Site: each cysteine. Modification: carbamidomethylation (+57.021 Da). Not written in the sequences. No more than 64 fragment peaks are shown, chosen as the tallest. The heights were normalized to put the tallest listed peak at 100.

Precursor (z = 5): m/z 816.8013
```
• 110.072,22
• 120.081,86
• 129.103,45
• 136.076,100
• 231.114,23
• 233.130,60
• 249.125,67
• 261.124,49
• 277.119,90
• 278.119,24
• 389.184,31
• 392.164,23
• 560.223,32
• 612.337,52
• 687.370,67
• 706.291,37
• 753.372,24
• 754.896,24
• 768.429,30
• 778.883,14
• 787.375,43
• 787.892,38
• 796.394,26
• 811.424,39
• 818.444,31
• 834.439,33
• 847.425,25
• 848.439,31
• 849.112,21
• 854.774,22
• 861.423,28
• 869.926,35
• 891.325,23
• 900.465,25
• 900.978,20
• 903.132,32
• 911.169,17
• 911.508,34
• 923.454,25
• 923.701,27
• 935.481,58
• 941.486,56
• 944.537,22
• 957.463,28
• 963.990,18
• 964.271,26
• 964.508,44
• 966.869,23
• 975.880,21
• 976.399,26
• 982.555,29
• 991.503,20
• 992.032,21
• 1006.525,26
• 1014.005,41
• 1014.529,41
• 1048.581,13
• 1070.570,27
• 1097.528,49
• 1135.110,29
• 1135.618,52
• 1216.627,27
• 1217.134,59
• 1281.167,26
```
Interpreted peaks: 754.896: y11^2+; 900.465: y13^2+ +YK; 964.508: y14^2+ +Q; 1070.570: y16^2+ +LV; 1135.110: y17^2+ +E; 1216.627: y18^2+ +Y; 811.424: y18^3+; 903.132: y20^3+ +FQ; 277.119: b2 +EF; 129.103: y1-H2O; 249.125: a2; 392.164: PYM internal; 706.291: PYMANE internal; 818.444: PRWLHQ internal; 110.072: imm. H; 120.081: imm. F; 136.076: imm. Y; 1135.618: y17^2+ isotope; 1217.134: y18^2+ isotope
Rank 1: EFIPYMANEYNFQYELVQYKWPRWLHQQTEK via the M+1 peak [85%]
Mods: none
Molecular formula: C193H268N46O51S
Calculated mass: 4077.9512 Da
Intensity explained: 38%
Backbone bonds with an ion: 8 of 30
Protein: UDP-glucose:glycoprotein glucosyltransferase 1 (UGGT1, Q9NYU2)
Position in protein: 1301-1331
Order not shown by the fragments: E1-F2, I3-N11, F12-Q13, L16-V17, Y19-K20, W21-K31

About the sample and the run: In terms of species, the sample is from Homo sapiens. The digesting enzyme was trypsin. The method of fragmentation was HCD.